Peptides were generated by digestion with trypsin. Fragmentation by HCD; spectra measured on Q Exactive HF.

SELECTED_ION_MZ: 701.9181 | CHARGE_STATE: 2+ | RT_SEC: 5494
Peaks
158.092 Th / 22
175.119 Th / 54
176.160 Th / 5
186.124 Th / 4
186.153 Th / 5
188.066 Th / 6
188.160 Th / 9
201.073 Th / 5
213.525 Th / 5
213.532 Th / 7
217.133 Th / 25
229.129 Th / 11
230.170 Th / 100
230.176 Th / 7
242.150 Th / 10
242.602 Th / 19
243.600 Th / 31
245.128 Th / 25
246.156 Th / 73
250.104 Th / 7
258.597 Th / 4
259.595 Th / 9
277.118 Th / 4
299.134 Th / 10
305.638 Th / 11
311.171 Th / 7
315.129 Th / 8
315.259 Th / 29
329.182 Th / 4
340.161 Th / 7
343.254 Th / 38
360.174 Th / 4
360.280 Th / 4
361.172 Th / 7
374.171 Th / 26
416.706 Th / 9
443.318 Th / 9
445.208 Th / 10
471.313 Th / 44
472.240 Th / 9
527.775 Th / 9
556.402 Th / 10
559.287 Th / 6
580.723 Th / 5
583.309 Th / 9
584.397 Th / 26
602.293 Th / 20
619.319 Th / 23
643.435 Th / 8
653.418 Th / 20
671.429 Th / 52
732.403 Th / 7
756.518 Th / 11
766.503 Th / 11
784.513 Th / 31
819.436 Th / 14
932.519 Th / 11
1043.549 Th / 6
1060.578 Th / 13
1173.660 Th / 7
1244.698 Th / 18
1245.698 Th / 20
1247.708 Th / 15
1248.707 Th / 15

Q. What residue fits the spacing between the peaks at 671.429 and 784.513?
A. Subtraction gives 113.084, which matches the residue mass of leucine or isoleucine (L/I) (113.084).

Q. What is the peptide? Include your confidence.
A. [+229.1629]-LQLSLPFEAR
Probability: 99%

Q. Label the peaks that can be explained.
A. y_1-NH3 = 158.092, y_1 = 175.119, internal PF-CO = 217.133, y_2-NH3 = 229.129, intact tag = 230.170, internal QL = 242.150, internal PF = 245.128, y_2 = 246.156, internal FE = 277.118, internal QLS-H2O = 311.171, a_1 = 315.259, internal QLS = 329.182, b_1 = 343.254, internal PFE = 374.171, a_2 = 443.318, internal PFEA = 445.208, b_2 = 471.313, a_3 = 556.402, b_3 = 584.397, y_5-NH3 = 602.293, y_5 = 619.319, a_4 = 643.435, b_4-H2O = 653.418, b_4 = 671.429, y_6 = 732.403, a_5 = 756.518, b_5-H2O = 766.503, b_5 = 784.513, y_7 = 819.436, y_8 = 932.519, y_9-NH3 = 1043.549, y_9 = 1060.578

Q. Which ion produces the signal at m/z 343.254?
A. m/z 343.254 is b_1: the first residue (L), charge 1+.

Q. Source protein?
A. Galectin-8 (Lgals8, Q9JL15), residues 180 to 189.

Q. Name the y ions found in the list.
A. y1, y2, y5, y6, y7, y8 and y9.